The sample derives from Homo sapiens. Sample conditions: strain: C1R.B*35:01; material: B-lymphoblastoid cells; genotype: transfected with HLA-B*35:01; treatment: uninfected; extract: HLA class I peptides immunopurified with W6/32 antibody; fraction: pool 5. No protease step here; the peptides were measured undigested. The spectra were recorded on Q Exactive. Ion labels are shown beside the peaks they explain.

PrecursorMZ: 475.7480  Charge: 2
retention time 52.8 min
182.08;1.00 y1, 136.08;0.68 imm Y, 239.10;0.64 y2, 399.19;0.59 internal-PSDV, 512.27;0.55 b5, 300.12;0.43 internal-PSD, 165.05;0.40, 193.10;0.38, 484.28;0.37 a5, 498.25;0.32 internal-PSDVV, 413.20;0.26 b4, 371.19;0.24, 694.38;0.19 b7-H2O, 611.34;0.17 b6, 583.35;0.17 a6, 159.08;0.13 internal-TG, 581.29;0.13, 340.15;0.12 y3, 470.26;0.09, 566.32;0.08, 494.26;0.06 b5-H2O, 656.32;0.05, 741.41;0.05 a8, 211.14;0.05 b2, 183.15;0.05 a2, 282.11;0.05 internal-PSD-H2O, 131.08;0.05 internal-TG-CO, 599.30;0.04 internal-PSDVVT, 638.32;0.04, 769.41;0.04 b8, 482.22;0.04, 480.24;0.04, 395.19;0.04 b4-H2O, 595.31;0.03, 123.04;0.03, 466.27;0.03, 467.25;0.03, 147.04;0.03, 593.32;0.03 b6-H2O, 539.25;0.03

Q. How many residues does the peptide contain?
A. Number of residues: 9.

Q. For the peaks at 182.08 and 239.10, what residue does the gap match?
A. That is a gap of 57.02, so it matches glycine (G) (residue mass 57.02).

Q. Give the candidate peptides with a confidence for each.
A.
  LPSDVVTGY (confidence 0.99)

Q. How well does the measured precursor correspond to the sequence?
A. The theoretical m/z is 475.7451, which gives an error of +6.1 ppm.

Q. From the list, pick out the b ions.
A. b2, b4, b5, b6 and b8.